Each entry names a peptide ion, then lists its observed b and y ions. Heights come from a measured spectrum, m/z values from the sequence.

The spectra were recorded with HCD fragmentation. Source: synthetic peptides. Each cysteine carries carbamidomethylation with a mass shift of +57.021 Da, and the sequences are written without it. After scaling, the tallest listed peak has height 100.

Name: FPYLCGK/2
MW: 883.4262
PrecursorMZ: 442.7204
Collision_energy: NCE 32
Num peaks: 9
147.113 6 y1
204.134 12 y2
245.128 8 b2
364.165 49 y3
369.186 100 y6(2+)
408.192 2 b3
477.249 50 y4
640.312 71 y5
737.365 34 y6

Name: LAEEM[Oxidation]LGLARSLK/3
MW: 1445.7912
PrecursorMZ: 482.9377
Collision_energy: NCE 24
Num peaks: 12
147.113 2 y1
185.128 21 b2
314.171 2 b3
372.740 2 y7(2+)
429.282 2 y8(2+)
502.800 5 y9(2+)
567.321 16 y10(2+)
574.367 2 y5
631.842 100 y11(2+)
667.361 82 y12(2+)
744.473 3 y7
857.557 1 y8

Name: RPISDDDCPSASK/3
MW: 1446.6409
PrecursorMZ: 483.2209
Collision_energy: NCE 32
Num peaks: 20
147.113 7 y1
234.145 16 y2
245.137 21 y5(2+)
254.161 17 b2
305.182 15 y3
325.152 10 y6(2+)
342.669 3 b6(2+)
367.245 36 b3
392.214 22 y4
400.183 11 b7(2+)
454.277 12 b4
480.198 2 b8(2+)
489.267 100 y5
569.304 21 b5
649.297 13 y6
684.331 32 b6
764.324 6 y7
799.358 61 b7
879.351 1 y8
959.389 8 b8

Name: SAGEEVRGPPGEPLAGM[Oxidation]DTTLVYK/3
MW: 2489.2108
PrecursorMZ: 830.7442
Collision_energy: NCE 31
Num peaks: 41
147.113 15 y1
159.076 21 b2
216.098 9 b3
310.176 38 y2
345.140 5 b4
393.691 1 b8(2+)
409.245 15 y3
442.217 2 b9(2+)
474.183 5 b5
490.743 3 b10(2+)
493.747 2 y8(2+)
519.254 2 b11(2+)
522.329 6 y4
557.776 2 y10(2+)
573.251 2 b6
583.775 10 b12(2+)
614.318 3 y11(2+)
623.376 6 y5
632.302 10 b13(2+)
662.844 28 y12(2+)
688.844 3 b14(2+)
729.353 19 b7
786.374 14 b8
804.403 3 y15(2+)
826.391 2 b17(2+)
839.451 11 y7
883.427 5 b9
934.428 1 b19(2+)
959.491 1 y18(2+)
986.486 6 y8
1009.025 1 y19(2+)
1037.501 13 b11
1043.508 27 y9
1073.546 3 y20(2+)
1114.545 31 y10
1166.544 100 b12
1227.629 4 y11
1324.682 8 y12
1376.680 6 b14
1447.718 3 b15
1504.739 2 b16

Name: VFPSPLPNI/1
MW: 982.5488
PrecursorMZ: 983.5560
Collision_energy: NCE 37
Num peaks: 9
246.145 20 y2
247.144 11 b2
343.198 100 y3
344.197 3 b3
456.282 6 y4
528.282 1 b5
553.334 6 y5
640.366 2 y6
737.419 2 y7

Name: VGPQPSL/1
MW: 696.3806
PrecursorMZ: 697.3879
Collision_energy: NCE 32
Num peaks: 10
157.097 4 b2
219.134 11 y2
254.150 11 b3
316.187 100 y3
382.208 67 b4
444.245 3 y4
479.261 5 b5
541.298 23 y5
566.293 3 b6
598.320 11 y6

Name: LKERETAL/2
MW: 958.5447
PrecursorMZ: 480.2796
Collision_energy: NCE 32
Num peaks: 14
132.102 22 y1
203.139 11 y2
242.186 5 b2
371.229 2 b3
379.214 6 b6(2+)
414.732 20 b7(2+)
423.738 48 y7(2+)
527.330 2 b4
589.330 12 y5
656.373 4 b5
718.373 100 y6
757.420 10 b6
828.457 26 b7
846.468 41 y7

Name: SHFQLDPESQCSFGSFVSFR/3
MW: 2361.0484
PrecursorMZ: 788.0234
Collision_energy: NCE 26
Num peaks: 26
175.119 11 y1
225.098 10 b2
322.187 6 y2
372.167 4 b3
409.219 31 y3
500.225 13 b4
508.288 18 y4
521.235 10 b9(2+)
585.265 5 b10(2+)
597.274 10 y10(2+)
613.309 19 b5
655.356 18 y5
665.280 14 b11(2+)
708.796 4 b12(2+)
728.336 96 b6
742.388 27 y6
782.330 6 b13(2+)
799.410 100 y7
817.867 20 y14(2+)
946.478 56 y8
954.432 34 b8
1033.510 57 y9
1041.464 6 b9
1169.522 13 b10
1193.541 41 y10
1321.599 6 y11

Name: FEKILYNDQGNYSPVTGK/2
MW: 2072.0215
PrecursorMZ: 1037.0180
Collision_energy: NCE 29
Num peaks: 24
147.113 9 y1
204.134 23 y2
277.118 18 b2
305.182 61 y3
405.213 32 b3
501.303 100 y5
518.297 75 b4
588.335 36 y6
631.381 48 b5
751.398 20 y7
794.445 30 b6
898.963 52 y16(2+)
922.463 30 y9
963.484 9 y17(2+)
1023.515 20 b8
1050.521 30 y10
1165.548 25 y11
1279.591 64 y12
1442.655 91 y13
1485.701 14 b12
1555.739 100 y14
1572.733 14 b13
1668.823 25 y15
1768.854 18 b15